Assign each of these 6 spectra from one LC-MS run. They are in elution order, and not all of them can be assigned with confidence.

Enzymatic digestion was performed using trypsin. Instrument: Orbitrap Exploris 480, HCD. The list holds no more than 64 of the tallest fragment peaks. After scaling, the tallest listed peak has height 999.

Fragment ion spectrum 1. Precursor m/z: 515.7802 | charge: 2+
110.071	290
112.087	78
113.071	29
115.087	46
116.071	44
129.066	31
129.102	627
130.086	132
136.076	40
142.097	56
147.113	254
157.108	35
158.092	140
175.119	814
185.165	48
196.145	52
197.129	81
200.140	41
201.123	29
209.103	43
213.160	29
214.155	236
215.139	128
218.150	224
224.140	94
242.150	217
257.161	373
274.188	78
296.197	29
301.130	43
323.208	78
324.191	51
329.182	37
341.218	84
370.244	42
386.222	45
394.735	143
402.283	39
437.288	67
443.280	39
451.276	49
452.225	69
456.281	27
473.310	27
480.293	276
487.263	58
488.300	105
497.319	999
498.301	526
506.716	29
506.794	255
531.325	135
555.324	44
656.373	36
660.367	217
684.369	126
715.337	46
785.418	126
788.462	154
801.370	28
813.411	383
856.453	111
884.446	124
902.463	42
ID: VLRGEEEAK
How sure: fairly high
Other contenders: nothing close
Share of listed intensity explained: 28% | Bond coverage: 5 of 8
Assigned peaks: immonium R-NH3 112.087, y1-H2O 129.102, y1-NH3 130.086, y1 147.113, a2 185.165, y2-H2O 200.140, y2-NH3 201.123, b2 213.160, y2 218.150, y3-H2O 329.182, b5 555.324, a6 656.373, b6 684.369, a7 785.418, y7-NH3 801.370, b7 813.411, a8 856.453, b8 884.446

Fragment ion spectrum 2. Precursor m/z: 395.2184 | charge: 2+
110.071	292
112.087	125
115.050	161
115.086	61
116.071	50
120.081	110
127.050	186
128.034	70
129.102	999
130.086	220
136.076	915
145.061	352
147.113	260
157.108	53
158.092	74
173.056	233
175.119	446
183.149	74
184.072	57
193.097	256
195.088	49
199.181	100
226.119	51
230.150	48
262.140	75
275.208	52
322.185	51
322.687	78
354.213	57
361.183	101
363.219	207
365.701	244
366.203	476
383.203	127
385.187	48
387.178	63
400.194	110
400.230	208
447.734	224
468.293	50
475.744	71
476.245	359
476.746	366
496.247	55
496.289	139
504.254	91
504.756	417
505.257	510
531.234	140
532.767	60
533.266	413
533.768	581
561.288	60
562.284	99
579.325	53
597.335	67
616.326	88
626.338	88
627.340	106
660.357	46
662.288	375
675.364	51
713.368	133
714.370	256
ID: none found

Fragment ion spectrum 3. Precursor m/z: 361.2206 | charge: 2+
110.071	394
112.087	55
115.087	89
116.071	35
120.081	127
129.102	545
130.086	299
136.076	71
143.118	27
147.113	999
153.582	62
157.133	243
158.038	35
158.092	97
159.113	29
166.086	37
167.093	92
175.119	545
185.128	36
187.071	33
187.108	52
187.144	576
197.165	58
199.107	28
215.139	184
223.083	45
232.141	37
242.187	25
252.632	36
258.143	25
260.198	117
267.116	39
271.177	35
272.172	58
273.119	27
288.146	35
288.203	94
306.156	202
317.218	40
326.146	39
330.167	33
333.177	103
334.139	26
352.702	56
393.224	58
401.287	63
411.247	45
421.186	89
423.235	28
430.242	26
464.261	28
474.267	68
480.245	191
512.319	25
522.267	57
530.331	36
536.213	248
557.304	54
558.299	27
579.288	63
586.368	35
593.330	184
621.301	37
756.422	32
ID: no confident match

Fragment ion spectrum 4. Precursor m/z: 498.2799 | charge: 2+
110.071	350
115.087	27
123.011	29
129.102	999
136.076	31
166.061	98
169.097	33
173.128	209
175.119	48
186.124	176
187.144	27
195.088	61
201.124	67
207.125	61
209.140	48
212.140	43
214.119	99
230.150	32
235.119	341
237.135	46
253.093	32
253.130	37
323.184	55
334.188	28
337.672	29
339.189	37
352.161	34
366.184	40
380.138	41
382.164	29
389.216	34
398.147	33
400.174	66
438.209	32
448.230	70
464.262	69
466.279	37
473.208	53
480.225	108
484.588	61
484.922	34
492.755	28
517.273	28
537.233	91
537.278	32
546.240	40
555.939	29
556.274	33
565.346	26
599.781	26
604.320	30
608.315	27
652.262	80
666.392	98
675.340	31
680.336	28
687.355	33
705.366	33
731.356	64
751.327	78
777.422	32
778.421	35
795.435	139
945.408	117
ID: SLETVYKR
How sure: fairly high
Other contenders: nothing close
Share of listed intensity explained: 15% | Bond coverage: 5 of 7
Assigned peaks: immonium Y 136.076, a2 173.128, y1 175.119, b2 201.124, y6-H2O²⁺ 389.216, y3 466.279, y4 565.346, y5 666.392, b6-H2O 675.340, y6-H2O 777.422, y6 795.435

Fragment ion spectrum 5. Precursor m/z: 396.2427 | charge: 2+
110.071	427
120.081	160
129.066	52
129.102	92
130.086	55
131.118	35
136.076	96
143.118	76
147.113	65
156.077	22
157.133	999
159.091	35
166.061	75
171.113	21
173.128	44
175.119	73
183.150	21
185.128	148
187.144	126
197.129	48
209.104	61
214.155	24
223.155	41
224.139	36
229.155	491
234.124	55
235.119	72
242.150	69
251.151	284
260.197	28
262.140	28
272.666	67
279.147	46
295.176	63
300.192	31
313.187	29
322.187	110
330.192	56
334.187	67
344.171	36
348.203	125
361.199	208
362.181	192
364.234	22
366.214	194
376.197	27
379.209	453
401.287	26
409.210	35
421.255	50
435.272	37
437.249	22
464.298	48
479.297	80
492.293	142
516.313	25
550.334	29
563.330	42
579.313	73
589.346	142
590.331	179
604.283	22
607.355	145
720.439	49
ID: none found

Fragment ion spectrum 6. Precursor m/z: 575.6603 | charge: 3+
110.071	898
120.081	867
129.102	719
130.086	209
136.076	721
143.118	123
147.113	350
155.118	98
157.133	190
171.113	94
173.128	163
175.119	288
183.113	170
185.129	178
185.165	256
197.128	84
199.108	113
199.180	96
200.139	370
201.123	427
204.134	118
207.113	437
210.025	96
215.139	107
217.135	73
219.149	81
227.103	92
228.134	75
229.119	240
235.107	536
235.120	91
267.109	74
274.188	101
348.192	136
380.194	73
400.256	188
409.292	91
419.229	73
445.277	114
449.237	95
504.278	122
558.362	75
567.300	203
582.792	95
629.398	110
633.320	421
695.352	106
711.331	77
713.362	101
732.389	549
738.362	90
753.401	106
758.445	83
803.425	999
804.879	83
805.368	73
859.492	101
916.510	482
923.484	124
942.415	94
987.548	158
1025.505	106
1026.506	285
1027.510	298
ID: ARPQNVSLTEAIGQIK
How sure: fairly high
Other contenders: nothing close
Share of listed intensity explained: 15% | Bond coverage: 8 of 15
Assigned peaks: y1-H2O 129.102, y1-NH3 130.086, y1 147.113, y4 445.277, y5 558.362, b5 567.300, y6 629.398, b7 753.401, y7 758.445, y8 859.492